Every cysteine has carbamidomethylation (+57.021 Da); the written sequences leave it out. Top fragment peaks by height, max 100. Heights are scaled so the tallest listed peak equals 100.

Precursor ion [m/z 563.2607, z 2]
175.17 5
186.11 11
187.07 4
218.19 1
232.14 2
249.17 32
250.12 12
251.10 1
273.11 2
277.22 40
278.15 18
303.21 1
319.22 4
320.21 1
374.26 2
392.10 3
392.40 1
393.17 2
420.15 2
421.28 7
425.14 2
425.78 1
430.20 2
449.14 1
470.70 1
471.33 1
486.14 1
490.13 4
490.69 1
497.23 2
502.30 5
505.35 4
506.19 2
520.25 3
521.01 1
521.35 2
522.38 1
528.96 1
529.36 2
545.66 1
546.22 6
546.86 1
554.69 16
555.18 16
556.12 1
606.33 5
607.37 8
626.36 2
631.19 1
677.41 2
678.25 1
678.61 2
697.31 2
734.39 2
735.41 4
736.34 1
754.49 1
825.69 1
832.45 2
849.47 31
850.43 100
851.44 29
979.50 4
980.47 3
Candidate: FEN(deam)GATWTAK
Match confidence: near certain, 98%
PTMs: deamidation on N3 | Chemical formula: C51H72N12O17 | Theoretical neutral mass: 1124.5138 Da | Precursor error: -6.2 ppm | Share of listed intensity explained: 37% | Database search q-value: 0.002 | Protein: Uncharacterized protein (AB1Y20_008974, A0AB34K2I1) | Position in protein: 212-221 | Protein's organism: Prymnesium parvum | Precursor neutral mass: 1124.507 Da | Stretches of unproven order: F1-E2, G4-A5, T8-A9
Peak identities: 249.17 -> a2; 277.22 -> b2; 319.22 -> y3; 392.10 -> b3; 421.28 -> a4; 502.30 -> b5-H2O; 505.35 -> y4; 520.25 -> b5; 555.18 -> precursor-NH3++; 606.33 -> y5; 832.45 -> y8-NH3; 849.47 -> y8; 979.50 -> b9; 980.47 -> b9 isotope

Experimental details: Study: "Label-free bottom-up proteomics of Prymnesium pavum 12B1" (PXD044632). Organism of origin: Prymnesium parvum. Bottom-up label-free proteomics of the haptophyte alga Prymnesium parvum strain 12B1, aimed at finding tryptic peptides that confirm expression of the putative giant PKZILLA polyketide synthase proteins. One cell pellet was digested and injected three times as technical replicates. The protease used was trypsin. Acquired on Orbitrap Fusion with CID. Fragment tolerance: 0.5 m/z.